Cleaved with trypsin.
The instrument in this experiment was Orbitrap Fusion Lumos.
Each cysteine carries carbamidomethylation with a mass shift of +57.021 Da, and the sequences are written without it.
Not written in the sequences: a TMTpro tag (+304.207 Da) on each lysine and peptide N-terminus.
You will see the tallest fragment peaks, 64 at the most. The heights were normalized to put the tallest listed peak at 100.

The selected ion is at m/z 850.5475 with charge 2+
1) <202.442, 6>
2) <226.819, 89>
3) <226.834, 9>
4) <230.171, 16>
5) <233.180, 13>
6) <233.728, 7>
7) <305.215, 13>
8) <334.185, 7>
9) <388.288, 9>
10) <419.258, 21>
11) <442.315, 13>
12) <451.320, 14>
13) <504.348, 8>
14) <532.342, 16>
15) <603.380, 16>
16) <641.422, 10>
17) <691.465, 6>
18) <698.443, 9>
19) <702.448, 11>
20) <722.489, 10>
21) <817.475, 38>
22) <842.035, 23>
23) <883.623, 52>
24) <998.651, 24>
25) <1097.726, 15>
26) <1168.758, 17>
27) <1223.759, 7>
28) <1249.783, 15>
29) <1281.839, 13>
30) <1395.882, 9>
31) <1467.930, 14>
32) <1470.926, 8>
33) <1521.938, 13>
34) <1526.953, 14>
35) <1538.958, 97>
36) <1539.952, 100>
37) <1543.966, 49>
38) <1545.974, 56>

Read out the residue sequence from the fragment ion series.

From precursor m/z 850.5475 and charge 2+, the neutral mass comes to 1699.080 Da.

The y series goes from the C-terminus, and its starting value is water plus a proton (19.018):
y1 451.320: +432.302 = K(+304.21)
y2 883.623: +432.303 = K(+304.21)
y3 998.651: +115.028 = D
y4 1097.726: +99.075 = V
y5 1168.758: +71.032 = A
y6 1281.839: +113.081 = L/I
From the end of the y ladder to the whole peptide (MH+): 418.25 = N with the terminal +304.21

b series | from N-terminus | start H+ (1.007):
b1 419.258: +418.251 = N with the terminal +304.21
b2 532.342: +113.084 = L/I
b3 603.380: +71.038 = A
b4 702.448: +99.068 = V
b5 817.475: +115.027 = D
b6 1249.783: +432.308 = K(+304.21)
Subtract the last b ion from the whole peptide (MH+, less water): 432.29 = K(+304.21)

The match is the peptide NLAVDKK. Its calculated mass is 1699.081 Da. These steps cannot tell L from I.

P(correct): 0.99
Assignments:
- 883.62: y2
- 817.48: b5
- 998.65: y3
- 842.04: precursor-NH3++
- 419.26: b1
- 1168.76: y5
- 532.34: b2
- 603.38: b3
- 1249.78: b6
- 1097.73: y4
- 451.32: y1
- 1281.84: y6
- 305.22: cleaved tag
- 702.45: b4
- 641.42: y6++
- 504.35: a2